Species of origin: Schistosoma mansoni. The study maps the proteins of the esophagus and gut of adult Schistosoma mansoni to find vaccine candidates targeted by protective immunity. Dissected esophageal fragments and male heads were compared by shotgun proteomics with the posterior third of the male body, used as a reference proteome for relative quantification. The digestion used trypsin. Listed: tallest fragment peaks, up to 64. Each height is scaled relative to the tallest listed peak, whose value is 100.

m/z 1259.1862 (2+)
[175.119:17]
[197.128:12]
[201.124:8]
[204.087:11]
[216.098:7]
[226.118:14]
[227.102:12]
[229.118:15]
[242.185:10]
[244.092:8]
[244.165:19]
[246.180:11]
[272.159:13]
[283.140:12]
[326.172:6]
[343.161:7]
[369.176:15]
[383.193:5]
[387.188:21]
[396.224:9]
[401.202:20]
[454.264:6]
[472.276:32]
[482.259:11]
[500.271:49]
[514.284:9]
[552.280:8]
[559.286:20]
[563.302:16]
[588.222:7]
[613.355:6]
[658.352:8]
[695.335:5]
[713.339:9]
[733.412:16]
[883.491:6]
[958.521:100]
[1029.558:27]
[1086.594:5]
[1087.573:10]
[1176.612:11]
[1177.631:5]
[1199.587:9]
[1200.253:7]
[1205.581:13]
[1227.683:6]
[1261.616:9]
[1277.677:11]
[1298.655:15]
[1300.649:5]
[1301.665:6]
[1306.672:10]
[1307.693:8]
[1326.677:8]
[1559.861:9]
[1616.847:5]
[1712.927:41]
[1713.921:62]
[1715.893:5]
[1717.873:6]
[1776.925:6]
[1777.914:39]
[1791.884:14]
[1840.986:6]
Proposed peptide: VETGIIKPGM[Oxidation]VVTFAPQGLSTEVK
Conf.: very high, 99%
PTMs: oxidation on M10
Calculated monoisotopic mass: 2516.3560 Da
Precursor error: +0.7 ppm
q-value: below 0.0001
Protein: Elongation factor 1-alpha (G4VAD2)
Residues: 271-294
Taxon: Schistosoma mansoni
Observed mass: 2516.358 Da
Order not shown by the fragments: V1-E2, T3-G4, P8-V12, P16-Q17, G18-L19, S20-E22, V23-K24
Peak assignments:
[175.119:17] = unassigned
[197.128:12] = unassigned
[201.124:8] = a2
[204.087:11] = unassigned
[216.098:7] = unassigned
[226.118:14] = unassigned
[227.102:12] = unassigned
[229.118:15] = b2
[242.185:10] = unassigned
[244.092:8] = unassigned
[244.165:19] = unassigned
[246.180:11] = y2
[272.159:13] = int(TGI)
[283.140:12] = int(PQG)
[326.172:6] = unassigned
[343.161:7] = unassigned
[369.176:15] = b4-H2O
[383.193:5] = unassigned
[387.188:21] = b4
[396.224:9] = int(PQGL)
[401.202:20] = int(ETGI)
[454.264:6] = unassigned
[472.276:32] = a5
[482.259:11] = b5-H2O
[500.271:49] = b5
[514.284:9] = unassigned
[552.280:8] = unassigned
[559.286:20] = unassigned
[563.302:16] = y5
[588.222:7] = unassigned
[613.355:6] = b6
[658.352:8] = unassigned
[695.335:5] = unassigned
[713.339:9] = unassigned
[733.412:16] = y7
[883.491:6] = unassigned
[958.521:100] = y9
[1029.558:27] = y10
[1086.594:5] = unassigned
[1087.573:10] = unassigned
[1176.612:11] = y11
[1177.631:5] = b23-NH3++
[1199.587:9] = unassigned
[1200.253:7] = unassigned
[1205.581:13] = unassigned
[1227.683:6] = unassigned
[1261.616:9] = unassigned
[1277.677:11] = y12
[1298.655:15] = unassigned
[1300.649:5] = unassigned
[1301.665:6] = unassigned
[1306.672:10] = unassigned
[1307.693:8] = unassigned
[1326.677:8] = unassigned
[1559.861:9] = b15
[1616.847:5] = unassigned
[1712.927:41] = y17-CH4SO
[1713.921:62] = y17-CH4SO M+1
[1715.893:5] = unassigned
[1717.873:6] = unassigned
[1776.925:6] = y17
[1777.914:39] = unassigned
[1791.884:14] = unassigned
[1840.986:6] = unassigned